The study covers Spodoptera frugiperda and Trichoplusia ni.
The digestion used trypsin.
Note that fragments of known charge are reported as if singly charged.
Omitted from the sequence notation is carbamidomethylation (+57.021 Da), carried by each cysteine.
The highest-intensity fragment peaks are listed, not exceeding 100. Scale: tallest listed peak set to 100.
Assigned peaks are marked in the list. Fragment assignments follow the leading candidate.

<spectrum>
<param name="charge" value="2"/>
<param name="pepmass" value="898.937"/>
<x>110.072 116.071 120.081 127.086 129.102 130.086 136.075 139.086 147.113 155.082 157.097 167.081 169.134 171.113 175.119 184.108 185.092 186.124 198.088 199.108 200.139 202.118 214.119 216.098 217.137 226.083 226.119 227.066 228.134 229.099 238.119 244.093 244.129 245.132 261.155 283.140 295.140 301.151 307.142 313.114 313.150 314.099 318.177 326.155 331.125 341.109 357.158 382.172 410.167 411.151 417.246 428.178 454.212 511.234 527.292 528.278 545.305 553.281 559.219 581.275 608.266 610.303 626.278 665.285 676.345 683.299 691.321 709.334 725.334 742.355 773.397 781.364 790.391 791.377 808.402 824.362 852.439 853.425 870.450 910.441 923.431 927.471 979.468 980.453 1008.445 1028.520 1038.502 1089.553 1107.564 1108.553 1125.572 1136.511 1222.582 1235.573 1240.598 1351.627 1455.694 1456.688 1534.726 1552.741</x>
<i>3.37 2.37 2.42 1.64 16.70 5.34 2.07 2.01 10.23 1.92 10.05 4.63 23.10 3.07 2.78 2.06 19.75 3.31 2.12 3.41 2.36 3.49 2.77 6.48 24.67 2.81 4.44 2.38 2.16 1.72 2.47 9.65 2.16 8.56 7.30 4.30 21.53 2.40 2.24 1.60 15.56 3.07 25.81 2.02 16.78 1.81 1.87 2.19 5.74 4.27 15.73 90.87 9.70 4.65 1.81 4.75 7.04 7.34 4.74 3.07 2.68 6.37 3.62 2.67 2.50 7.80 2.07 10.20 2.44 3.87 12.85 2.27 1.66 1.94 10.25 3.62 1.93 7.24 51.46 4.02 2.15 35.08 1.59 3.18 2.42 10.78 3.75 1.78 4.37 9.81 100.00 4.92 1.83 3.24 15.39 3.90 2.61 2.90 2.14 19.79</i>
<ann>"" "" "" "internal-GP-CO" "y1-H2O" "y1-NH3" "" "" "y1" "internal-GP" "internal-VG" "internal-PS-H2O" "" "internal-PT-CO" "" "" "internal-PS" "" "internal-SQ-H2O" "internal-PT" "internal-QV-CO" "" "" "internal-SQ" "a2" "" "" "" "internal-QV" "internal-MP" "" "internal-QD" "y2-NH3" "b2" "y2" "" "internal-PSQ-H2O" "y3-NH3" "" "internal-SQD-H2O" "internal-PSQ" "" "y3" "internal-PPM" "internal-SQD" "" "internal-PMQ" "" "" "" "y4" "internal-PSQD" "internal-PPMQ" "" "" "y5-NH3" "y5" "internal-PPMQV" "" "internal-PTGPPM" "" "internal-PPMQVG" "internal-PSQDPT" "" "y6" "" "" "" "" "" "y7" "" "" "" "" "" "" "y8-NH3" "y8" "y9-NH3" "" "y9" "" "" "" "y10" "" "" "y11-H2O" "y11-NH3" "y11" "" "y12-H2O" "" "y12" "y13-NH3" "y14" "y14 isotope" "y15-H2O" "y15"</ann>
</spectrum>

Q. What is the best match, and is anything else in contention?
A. IMPSQDPTGPPMQVGNK [confident]

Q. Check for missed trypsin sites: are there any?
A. Count: 0.

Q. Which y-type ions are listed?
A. y1, y2, y3, y4, y5, y6, y7, y8, y9, y10, y11, y12, y14 and y15.